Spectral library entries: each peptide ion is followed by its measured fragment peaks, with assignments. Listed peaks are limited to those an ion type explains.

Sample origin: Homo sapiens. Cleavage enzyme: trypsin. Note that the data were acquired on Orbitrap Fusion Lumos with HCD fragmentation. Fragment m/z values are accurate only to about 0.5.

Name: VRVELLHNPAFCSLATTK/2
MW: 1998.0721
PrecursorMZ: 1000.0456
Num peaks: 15
129.12 625 y1-H2O
147.04 482 y1
248.09 341 y2
349.22 558 y3
420.17 432 y4
565.36 710 b10²⁺
638.80 479 b11²⁺
690.54 578 b12²⁺
710.46 447 b6
734.00 999 b13²⁺
847.41 671 b7
961.49 853 b8
962.50 477 b8 iso1
991.16 782 precursor-H2O²⁺
1038.55 439 y10
Posterior probability: 99%